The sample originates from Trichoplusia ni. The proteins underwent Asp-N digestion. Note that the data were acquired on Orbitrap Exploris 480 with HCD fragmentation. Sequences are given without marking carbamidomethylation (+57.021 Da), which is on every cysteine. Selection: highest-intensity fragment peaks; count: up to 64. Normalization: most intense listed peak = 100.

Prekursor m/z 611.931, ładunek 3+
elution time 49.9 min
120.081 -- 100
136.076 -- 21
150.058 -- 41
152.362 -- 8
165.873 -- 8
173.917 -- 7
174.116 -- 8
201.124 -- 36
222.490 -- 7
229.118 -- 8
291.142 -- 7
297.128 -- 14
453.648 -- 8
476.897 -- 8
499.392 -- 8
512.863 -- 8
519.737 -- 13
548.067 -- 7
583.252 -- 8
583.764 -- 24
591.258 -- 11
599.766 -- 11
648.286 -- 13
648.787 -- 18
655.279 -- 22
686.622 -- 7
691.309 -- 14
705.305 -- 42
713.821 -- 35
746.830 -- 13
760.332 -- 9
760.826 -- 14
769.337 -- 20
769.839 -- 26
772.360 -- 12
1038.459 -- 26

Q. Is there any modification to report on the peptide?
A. Modifications to report: none.

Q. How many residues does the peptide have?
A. 15 residues.

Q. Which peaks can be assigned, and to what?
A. y1 at 150.058 | y2 at 297.128 | b2 at 229.118 | b7 at 772.360 | b9 at 1038.459 | b9++ at 519.737 | b10++ at 583.764 | b11++ at 648.286 | b12++ at 705.305 | b13++ at 769.337 | b13-H2O++ at 760.332 | b13-NH3++ at 760.826 | a2 at 201.124 | imm. F at 120.081 | b11++ 13C at 648.787 | b13++ 13C at 769.839

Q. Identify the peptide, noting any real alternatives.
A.
1. DLSANRDEHQENQFM (99%)

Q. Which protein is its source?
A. Protein purity of essence (LOC113494523, A0A7E5VK81), residues 2816 to 2830.

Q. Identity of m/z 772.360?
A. m/z 772.360 is assigned as b7, that is, the first 7 residues (DLSANRD), charge 1+.

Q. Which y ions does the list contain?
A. y1 and y2.